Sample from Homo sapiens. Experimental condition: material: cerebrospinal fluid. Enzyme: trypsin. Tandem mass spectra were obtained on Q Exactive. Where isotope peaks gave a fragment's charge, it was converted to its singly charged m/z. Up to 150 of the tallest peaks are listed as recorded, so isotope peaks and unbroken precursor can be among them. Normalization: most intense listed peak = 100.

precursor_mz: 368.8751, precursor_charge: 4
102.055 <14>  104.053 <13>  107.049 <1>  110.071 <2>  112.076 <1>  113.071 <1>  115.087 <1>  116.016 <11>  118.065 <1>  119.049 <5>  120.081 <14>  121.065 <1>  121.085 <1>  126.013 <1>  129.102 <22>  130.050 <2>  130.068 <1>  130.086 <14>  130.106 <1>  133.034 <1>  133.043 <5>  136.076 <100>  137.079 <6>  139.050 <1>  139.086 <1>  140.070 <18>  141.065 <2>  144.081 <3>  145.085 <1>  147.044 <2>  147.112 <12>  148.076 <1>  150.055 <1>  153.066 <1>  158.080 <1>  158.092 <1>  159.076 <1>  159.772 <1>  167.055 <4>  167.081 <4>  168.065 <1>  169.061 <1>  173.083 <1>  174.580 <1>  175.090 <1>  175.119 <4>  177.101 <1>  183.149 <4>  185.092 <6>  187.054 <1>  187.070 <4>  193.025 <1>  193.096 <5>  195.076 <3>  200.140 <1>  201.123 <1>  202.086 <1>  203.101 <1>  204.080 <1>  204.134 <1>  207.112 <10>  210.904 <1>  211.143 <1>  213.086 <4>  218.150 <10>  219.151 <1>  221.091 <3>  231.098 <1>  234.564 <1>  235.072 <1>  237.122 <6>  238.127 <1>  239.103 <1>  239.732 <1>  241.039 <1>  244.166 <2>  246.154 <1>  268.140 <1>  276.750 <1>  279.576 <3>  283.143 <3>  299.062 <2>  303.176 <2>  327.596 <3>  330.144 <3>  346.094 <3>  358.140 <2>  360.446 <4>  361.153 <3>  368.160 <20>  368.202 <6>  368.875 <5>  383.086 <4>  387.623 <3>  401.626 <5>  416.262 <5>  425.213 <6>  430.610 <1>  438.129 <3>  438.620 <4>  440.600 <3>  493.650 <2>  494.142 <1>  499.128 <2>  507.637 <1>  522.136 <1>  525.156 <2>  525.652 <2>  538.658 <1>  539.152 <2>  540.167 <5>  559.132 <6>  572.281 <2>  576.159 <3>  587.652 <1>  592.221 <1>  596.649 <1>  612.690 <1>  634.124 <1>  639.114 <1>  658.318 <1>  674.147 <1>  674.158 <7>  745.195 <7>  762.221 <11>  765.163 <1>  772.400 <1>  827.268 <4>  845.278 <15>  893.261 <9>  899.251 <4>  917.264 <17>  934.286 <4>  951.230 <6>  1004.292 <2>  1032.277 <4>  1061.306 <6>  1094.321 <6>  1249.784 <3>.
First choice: ETYGEMADC(cam)C(cam)AK + a calcium ion in place of two protons (+37.947 Da) (site open) (high, 90%)
Neutral mass: 1471.471 Da
Fragment matches:
* 147.112 = y1
* 218.150 = y2
* 346.094 = y5^2
* 762.221 = y6
* 893.261 = y7
* 540.167 = y9^2
* 231.098 = b2
* 129.102 = y1-H2O
* 130.086 = y1-NH3
* 200.140 = y2-H2O
* 201.123 = y2-NH3
* 361.153 = y3-NH3
* 674.158 = y5-NH3
* 745.195 = y6-NH3
* 438.129 = y7-H2O^2
* 438.620 = y7-NH3^2
* 1004.292 = y8-H2O
* 1061.306 = y9-H2O
* 612.690 = y10-H2O^2
* 213.086 = b2-H2O
* 917.264 = b8-H2O
* 102.055 = a1
* 203.101 = a2
* 368.875 = precursor^4
* 159.076 = GE-CO internal
* 169.061 = GE-H2O internal
* 187.070 = GE internal
* 193.096 = YG-CO internal
* 221.091 = YG internal
* 104.053 = immonium M
* 133.043 = immonium C(cam)
* 136.076 = immonium Y
* 137.079 = immonium Y M+1
* 219.151 = y2 M+1